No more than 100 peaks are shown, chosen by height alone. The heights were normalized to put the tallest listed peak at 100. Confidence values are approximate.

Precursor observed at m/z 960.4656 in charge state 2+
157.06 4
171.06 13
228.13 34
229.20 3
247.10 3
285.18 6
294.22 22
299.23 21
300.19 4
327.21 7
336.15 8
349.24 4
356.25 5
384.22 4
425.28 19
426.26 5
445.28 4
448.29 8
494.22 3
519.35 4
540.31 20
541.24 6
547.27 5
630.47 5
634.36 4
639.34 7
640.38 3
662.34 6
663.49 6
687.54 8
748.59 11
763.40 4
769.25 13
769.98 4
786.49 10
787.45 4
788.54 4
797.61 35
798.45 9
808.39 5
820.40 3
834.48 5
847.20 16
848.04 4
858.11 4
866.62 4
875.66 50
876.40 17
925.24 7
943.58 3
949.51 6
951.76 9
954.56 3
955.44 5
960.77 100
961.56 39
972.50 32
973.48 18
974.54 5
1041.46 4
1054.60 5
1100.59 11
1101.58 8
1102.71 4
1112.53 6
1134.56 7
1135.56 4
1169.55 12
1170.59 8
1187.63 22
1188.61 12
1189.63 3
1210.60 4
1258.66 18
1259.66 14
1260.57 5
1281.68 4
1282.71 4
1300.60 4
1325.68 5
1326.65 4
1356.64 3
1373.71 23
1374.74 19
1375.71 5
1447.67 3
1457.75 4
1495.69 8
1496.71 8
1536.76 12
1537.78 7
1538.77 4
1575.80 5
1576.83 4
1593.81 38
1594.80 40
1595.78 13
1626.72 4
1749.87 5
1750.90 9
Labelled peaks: y2+ at 294.22 | y3+ at 425.28 | y4+ at 540.31 | y5+ at 639.34 | y6+ at 786.49 | y8+ at 972.50 | y9+ at 1100.59 | y10+ at 1187.63 | y11+ at 1258.66 | y12+ at 1373.71 | y12++ at 687.54 | y13+ at 1536.76 | y14+ at 1593.81 | y14++ at 797.61 | y15++ at 847.20 | y16+ at 1749.87 | y16++ at 875.66 | y17++ at 925.24 | b2+ at 171.06 | b3+ at 228.13 | b4+ at 327.21 | b5+ at 384.22 | b6+ at 547.27 | b7+ at 662.34 | b9+ at 820.40 | b12+ at 1134.56 | b13+ at 1281.68 | b15+ at 1495.69 | b15++ at 748.59 | b16+ at 1626.72 | y8-H2O+ at 954.56 | y8-NH3+ at 955.44 | y12-NH3+ at 1356.64 | y14-H2O+ at 1575.80 | y14-H2O++ at 788.54 | y16-H2O++ at 866.62 | a4+ at 299.23 | a5+ at 356.25 | a6+ at 519.35 | a7+ at 634.36 | p-H2O++ at 951.76 | y3+ M+1 at 426.26 | y4+ M+1 at 541.24 | y5+ M+1 at 640.38 | y6+ M+1 at 787.45 | y8+ M+1 at 973.48 | y9+ M+1 at 1101.58 | b12+ M+1 at 1135.56 | y10+ M+1 at 1188.61 | y11+ M+1 at 1259.66 | b13+ M+1 at 1282.71 | y12+ M+1 at 1374.74 | b15+ M+1 at 1496.71 | y13+ M+1 at 1537.78 | y14+ M+1 at 1594.80
Top candidate: AVGVGYDASKGEFVDMFK [0.99]
PTMs: none | Theoretical neutral mass: 1918.9135 Da | Bond coverage: 15 of 17 | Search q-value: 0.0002 | Neutral mass: 1918.917 Da | Residues the ladder does not order: G11-E12, F17-K18

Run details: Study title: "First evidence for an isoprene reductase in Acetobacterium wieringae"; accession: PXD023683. Recorded for this sample: organism: enrichment culture (Acetobacterium wieringae and Comamonas sp.); material: cells; medium: H2/bicarbonate minimal medium; treatment: isoprene; time: 10 days. Peptides were produced with trypsin as the protease. How were the spectra acquired? On Orbitrap Fusion Lumos, using HCD. Expect fragment mass errors of up to 0.5 m/z.